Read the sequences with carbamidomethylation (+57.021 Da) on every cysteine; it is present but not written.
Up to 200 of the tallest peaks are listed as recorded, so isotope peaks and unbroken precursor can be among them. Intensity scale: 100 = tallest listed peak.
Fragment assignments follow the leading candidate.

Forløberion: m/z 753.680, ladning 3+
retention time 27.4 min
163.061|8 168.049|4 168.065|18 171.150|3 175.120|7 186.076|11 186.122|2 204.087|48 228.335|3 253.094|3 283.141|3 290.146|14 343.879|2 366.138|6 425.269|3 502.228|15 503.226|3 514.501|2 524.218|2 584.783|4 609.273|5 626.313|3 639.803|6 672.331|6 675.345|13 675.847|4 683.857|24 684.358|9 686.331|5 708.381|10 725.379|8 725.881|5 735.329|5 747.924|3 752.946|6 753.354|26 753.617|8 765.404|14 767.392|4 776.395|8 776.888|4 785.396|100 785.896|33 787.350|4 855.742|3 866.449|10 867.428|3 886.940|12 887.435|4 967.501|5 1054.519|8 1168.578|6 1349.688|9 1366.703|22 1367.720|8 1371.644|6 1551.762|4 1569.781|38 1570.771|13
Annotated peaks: 168.07 -> HexNAc-2H2O oxonium; 171.15 -> a2; 175.12 -> y1; 186.08 -> HexNAc-H2O oxonium; 204.09 -> HexNAc oxonium; 366.14 -> HexHexNAc oxonium; 425.27 -> y3; 683.86 -> Y0²⁺; 684.36 -> Y0²⁺+i; 708.38 -> y6; 765.40 -> y7; 785.40 -> Y1²⁺; 785.90 -> Y1²⁺+i; 866.45 -> y8; 886.94 -> Y2²⁺; 887.44 -> Y2²⁺+i; 967.50 -> y9; 1168.58 -> y11; 1366.70 -> Y0; 1569.78 -> Y1
Best candidate: VVN[Glycan:HexNAc2Hex3]STTGPGEHLR, 90%
PTMs: an N-glycan of composition HexNAc2Hex3 on N3; Elemental formula: C91H151N21O45; Explained intensity: 61%; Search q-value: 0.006; Order taken from the database: N3-S4, P8-E10, H11-L12

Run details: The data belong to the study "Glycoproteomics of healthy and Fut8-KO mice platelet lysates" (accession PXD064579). The biological source of the sample is Mus musculus. Conditions of this sample: material: platelet lysate; extract: HILIC glycopeptide enrichment of tryptic peptides. Digestion was done with trypsin. Mass spectrometer Orbitrap Exploris 480, fragmentation HCD.